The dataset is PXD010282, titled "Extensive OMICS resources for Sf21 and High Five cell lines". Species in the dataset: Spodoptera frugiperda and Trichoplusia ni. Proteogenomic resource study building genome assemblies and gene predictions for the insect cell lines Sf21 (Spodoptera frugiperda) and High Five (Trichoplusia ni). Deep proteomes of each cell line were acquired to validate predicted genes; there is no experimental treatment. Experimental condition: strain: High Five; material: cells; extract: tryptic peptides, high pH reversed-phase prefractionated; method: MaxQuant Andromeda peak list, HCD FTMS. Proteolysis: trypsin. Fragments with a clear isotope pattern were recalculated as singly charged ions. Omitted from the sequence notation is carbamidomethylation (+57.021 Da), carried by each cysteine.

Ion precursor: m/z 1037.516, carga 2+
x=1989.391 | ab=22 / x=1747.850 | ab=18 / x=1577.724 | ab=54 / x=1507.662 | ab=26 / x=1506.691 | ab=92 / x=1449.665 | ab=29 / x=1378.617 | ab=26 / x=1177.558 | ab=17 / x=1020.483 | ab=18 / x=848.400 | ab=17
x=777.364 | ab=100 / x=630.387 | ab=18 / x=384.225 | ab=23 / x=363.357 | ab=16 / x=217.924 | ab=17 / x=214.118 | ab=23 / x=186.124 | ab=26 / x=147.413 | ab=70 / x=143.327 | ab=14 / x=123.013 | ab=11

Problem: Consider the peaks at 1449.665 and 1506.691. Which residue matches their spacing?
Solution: Here the gap is 57.026, a match for glycine (G) with its residue mass of 57.021.

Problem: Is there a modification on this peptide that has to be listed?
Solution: Negative.

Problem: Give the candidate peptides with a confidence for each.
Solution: NVLGLAGANSTEVAPHCAHR, probability 99%

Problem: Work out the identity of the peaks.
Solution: a2 186.124 | b2 214.118 | b4 384.225 | y6 777.364 | y7 848.400 | y10 1177.558 | y12 1378.617 | y13 1449.665 | y14 1506.691 | y15 1577.724 | y17 1747.850

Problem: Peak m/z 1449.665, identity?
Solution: The annotation at m/z 1449.665 is y13, which stands for the last 13 residues (ANSTEVAPHCAHR), charge 1+.

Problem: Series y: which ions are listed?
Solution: y6, y7, y10, y12, y13, y14, y15 and y17.

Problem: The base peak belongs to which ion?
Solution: The ion observed at m/z 777.364 is y6. It represents the last 6 residues (PHCAHR), charge 1+.